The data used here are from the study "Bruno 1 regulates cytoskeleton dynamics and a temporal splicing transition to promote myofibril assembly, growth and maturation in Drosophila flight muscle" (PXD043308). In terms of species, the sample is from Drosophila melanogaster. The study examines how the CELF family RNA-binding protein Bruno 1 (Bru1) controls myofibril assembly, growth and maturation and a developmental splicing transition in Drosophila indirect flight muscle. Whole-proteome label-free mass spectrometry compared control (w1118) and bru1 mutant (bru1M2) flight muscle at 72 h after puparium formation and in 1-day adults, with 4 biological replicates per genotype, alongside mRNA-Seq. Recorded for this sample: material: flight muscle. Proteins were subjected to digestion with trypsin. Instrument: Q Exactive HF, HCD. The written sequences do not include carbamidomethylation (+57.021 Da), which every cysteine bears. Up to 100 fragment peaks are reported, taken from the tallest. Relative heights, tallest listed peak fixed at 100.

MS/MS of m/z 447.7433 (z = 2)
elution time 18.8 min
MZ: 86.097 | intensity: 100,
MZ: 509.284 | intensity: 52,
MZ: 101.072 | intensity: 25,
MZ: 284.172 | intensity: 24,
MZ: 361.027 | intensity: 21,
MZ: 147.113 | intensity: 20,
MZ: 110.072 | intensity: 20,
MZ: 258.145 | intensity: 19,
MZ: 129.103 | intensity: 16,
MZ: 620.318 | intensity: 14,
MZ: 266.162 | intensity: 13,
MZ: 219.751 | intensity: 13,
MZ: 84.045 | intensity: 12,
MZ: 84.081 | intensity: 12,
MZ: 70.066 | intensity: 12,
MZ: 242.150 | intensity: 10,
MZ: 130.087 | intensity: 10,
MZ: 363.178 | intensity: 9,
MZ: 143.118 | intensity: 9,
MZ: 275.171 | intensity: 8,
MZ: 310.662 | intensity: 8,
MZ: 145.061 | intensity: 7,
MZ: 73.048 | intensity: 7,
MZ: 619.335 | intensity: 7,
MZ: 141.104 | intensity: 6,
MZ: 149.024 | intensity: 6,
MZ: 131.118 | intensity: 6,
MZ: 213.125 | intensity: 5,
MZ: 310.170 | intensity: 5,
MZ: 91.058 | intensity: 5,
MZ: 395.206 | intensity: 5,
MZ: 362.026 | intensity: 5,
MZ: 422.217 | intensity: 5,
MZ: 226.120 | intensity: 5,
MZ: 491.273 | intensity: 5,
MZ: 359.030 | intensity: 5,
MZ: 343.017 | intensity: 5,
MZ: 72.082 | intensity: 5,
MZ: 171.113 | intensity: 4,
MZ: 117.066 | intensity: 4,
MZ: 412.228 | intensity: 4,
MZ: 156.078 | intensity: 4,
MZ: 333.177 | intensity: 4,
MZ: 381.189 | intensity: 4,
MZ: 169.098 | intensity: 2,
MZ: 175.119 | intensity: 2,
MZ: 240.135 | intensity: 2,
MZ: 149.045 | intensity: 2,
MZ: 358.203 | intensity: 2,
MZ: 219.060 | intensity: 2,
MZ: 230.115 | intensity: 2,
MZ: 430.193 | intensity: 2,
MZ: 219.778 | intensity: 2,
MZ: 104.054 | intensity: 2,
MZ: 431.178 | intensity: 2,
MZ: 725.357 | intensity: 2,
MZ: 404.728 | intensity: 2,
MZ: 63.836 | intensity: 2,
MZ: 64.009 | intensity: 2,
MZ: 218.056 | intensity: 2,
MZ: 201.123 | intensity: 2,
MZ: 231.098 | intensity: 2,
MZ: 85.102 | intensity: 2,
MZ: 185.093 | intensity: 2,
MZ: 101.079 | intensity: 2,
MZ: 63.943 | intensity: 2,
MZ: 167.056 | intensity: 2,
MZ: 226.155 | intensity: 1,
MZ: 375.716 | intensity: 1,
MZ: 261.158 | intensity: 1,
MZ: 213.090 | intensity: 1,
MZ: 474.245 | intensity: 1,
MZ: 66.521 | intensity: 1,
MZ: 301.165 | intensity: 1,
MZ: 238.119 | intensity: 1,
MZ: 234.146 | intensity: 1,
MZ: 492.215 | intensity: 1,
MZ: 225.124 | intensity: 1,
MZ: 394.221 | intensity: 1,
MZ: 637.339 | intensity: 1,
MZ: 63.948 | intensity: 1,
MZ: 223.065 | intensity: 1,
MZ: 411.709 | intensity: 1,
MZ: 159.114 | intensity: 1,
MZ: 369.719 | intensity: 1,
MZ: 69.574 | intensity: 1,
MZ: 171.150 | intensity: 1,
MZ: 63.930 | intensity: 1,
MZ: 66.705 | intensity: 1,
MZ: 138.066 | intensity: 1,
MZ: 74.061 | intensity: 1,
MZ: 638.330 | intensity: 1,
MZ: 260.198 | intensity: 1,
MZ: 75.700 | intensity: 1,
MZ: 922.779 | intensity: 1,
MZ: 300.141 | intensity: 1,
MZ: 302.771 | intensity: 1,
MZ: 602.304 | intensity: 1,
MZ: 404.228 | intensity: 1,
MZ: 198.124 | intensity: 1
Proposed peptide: SGLQPQHK
Confidence in the match: 0.99
Formula: C38H63N13O12
Calculated mass: 893.4719 Da
Share of listed intensity explained: 68%
Backbone bonds with an ion: 7 of 7
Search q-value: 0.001
Taxon: Drosophila melanogaster
Peak labels:
mz,ion
70.066,Imm-P
84.045,Imm-Q-NH3
84.081,Imm-K-NH3
86.097,Imm-L/I
101.072,Imm-Q
110.072,Imm-H
117.066,a(2)
129.103,y(1)-H2O
130.087,y(1)-NH3
143.118,int. GL-CO
145.061,b(2)
147.113,y(1)
171.113,int. GL
198.124,int. QP-CO
226.120,int. QP
240.135,b(3)-H2O
242.150,int. LQ
258.145,b(3)
266.162,y(2)-H2O
284.172,y(2)
310.662,y(5)-NH3 2+
363.178,int. PQH
375.716,y(6) 2+
394.221,y(3)-H2O
395.206,y(3)-NH3
404.228,y(7) 2+
412.228,y(3)
491.273,y(4)-H2O
509.284,y(4)
620.318,y(5)-NH3
637.339,y(5)